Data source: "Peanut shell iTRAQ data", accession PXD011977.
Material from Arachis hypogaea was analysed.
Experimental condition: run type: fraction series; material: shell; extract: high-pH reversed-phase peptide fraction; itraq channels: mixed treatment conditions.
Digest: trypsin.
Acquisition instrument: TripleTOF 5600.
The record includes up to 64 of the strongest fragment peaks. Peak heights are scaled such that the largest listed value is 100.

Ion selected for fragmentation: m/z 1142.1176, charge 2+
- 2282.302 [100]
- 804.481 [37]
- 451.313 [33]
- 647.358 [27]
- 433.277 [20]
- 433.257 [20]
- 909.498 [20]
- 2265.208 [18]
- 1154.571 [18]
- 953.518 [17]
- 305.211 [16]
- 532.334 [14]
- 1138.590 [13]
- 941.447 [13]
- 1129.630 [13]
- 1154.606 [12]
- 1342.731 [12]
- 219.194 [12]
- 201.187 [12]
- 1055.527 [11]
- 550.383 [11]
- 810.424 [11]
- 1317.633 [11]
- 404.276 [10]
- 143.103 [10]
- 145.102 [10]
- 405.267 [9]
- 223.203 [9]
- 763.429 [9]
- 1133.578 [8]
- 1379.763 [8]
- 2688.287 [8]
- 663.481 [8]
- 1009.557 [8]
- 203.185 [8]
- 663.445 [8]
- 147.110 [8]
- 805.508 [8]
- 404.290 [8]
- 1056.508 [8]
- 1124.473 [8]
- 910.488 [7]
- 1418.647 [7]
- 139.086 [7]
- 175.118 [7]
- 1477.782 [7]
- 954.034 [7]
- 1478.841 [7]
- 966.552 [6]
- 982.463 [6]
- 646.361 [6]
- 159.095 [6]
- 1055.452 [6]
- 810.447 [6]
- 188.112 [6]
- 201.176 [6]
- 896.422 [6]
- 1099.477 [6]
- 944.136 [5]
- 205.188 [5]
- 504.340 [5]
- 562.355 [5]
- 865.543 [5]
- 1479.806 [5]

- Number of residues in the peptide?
  A total of 14 residues.

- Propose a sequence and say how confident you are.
  (itraq8)-QVDYMNVYTSDLVK(itraq8)
P(correct): 90%
Lower-ranked matches: (itraq8)-VQDYMNVYTSDLVK(itraq8) (5%)
The order of two neighbouring residues is in doubt.

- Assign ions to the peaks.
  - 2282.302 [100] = ?
- 804.481 [37] = ?
- 451.313 [33] = y1
- 647.358 [27] = b3
- 433.277 [20] = ?
- 433.257 [20] = ?
- 909.498 [20] = ?
- 2265.208 [18] = ?
- 1154.571 [18] = b7
- 953.518 [17] = ?
- 305.211 [16] = whole tag
- 532.334 [14] = b2
- 1138.590 [13] = ?
- 941.447 [13] = b5
- 1129.630 [13] = y7
- 1154.606 [12] = ?
- 1342.731 [12] = y9
- 219.194 [12] = ?
- 201.187 [12] = ?
- 1055.527 [11] = ?
- 550.383 [11] = y2
- 810.424 [11] = b4
- 1317.633 [11] = b8
- 404.276 [10] = ?
- 143.103 [10] = ?
- 145.102 [10] = ?
- 405.267 [9] = a1
- 223.203 [9] = ?
- 763.429 [9] = ?
- 1133.578 [8] = precursor-NH3^2
- 1379.763 [8] = ?
- 2688.287 [8] = ?
- 663.481 [8] = ?
- 1009.557 [8] = ?
- 203.185 [8] = ?
- 663.445 [8] = ?
- 147.110 [8] = ?
- 805.508 [8] = ?
- 404.290 [8] = ?
- 1056.508 [8] = ?
- 1124.473 [8] = ?
- 910.488 [7] = ?
- 1418.647 [7] = ?
- 139.086 [7] = ?
- 175.118 [7] = ?
- 1477.782 [7] = ?
- 954.034 [7] = ?
- 1478.841 [7] = ?
- 966.552 [6] = y6
- 982.463 [6] = ?
- 646.361 [6] = ?
- 159.095 [6] = ?
- 1055.452 [6] = ?
- 810.447 [6] = ?
- 188.112 [6] = ?
- 201.176 [6] = ?
- 896.422 [6] = ?
- 1099.477 [6] = ?
- 944.136 [5] = ?
- 205.188 [5] = ?
- 504.340 [5] = a2
- 562.355 [5] = ?
- 865.543 [5] = ?
- 1479.806 [5] = ?

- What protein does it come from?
  phosphoglucomutase (alpha-D-glucose-1,6-bisphosphate-dependent) (Ahy_A09g041484, A0A445BCX8), residues 273 to 286; it is shared, with other genes numbering 4.

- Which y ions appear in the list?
  y1, y2, y6, y7 and y9.

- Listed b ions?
  b2, b3, b4, b5, b7 and b8.

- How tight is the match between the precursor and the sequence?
  Theoretical m/z = 1142.1112, thus error = +5.6 ppm.